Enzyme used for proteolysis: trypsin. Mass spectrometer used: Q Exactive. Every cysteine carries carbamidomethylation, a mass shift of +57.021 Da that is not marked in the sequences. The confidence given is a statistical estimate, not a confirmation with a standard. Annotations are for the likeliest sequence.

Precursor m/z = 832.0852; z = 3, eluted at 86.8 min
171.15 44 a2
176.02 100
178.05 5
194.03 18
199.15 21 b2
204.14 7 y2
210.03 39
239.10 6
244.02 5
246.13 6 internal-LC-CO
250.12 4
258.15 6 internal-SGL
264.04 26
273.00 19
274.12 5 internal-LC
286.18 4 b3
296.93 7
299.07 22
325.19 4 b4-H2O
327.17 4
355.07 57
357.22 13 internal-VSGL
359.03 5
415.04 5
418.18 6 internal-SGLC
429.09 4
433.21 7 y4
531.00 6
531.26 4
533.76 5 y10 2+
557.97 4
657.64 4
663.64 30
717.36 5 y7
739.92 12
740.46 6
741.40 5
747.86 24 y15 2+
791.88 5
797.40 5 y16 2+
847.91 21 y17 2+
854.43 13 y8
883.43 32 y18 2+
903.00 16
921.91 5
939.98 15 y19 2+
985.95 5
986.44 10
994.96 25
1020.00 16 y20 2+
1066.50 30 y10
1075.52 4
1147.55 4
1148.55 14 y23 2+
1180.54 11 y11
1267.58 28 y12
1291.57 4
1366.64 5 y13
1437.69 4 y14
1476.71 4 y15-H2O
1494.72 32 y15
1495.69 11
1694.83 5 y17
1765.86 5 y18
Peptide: VVSGLCIATVGAVSNPDHGNINDGK, 0.99
Molecular formula: C104H172N32O37S
Error: +2.2 ppm
Matched intensity: 45%
Precursor neutral mass: 2493.234 Da
Stretches of unproven order: G4-L5, P16-D17, G19-I21, N22-D23, G24-K25